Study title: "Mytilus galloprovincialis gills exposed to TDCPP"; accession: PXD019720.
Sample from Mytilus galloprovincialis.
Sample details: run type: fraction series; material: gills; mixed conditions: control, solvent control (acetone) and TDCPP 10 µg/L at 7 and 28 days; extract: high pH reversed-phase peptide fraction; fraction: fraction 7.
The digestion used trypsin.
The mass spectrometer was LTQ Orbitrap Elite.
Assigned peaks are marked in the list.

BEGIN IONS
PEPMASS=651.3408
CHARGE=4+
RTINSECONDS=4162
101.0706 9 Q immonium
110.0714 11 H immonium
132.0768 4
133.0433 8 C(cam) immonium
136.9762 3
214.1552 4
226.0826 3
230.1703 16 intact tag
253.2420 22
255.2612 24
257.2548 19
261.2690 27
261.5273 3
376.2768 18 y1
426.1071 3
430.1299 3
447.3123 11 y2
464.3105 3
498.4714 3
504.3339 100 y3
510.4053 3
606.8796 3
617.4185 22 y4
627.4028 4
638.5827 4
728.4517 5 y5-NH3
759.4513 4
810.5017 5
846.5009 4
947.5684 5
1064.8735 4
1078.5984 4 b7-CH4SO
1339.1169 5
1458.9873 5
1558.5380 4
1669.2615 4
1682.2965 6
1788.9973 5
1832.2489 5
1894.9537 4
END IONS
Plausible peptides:
1. (+229.16)-MREIVHM(+15.99)QAGQC(+57.02)GNQIGAK(+229.16), 0.70
2. (+229.16)-M(+15.99)REIVHMQAGQC(+57.02)GNQIGAK(+229.16), 0.20